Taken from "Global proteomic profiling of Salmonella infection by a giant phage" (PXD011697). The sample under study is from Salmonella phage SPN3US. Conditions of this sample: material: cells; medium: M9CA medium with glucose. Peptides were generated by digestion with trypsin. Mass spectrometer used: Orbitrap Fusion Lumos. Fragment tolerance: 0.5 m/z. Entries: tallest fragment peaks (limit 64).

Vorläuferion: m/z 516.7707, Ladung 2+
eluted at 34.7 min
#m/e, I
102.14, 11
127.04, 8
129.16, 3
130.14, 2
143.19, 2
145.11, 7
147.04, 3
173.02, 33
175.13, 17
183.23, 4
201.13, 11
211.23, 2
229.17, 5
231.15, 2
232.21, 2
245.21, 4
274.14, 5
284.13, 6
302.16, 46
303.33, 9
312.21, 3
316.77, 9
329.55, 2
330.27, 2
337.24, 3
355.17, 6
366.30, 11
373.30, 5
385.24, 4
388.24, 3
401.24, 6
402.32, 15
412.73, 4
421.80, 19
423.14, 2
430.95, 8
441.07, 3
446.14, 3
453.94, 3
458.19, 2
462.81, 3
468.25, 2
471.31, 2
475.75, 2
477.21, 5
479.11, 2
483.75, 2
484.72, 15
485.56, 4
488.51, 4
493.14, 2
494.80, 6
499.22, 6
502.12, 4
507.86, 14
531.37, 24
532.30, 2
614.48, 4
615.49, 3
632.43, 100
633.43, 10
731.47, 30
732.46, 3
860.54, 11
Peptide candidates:
  GDEVTEVKR: 99%
PTMs: none
Calculated monoisotopic mass: 1031.5247 Da
Error: +2.0 ppm
Matched intensity: 68%
Cleavages seen: 6 of 8
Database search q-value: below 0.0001
Observed mass: 1031.527 Da
Fragment assignments: 175.13 = y1 | 402.32 = y3 | 531.37 = y4 | 632.43 = y5 | 316.77 = y5++ | 731.47 = y6 | 366.30 = y6++ | 860.54 = y7 | 430.95 = y7++ | 173.02 = b2 | 302.16 = b3 | 401.24 = b4 | 614.48 = y5-H2O | 421.80 = y7-H2O++ | 284.13 = b3-H2O | 145.11 = a2 | 274.14 = a3 | 507.86 = precursor-H2O++ | 532.30 = y4 isotope | 633.43 = y5 isotope | 732.46 = y6 isotope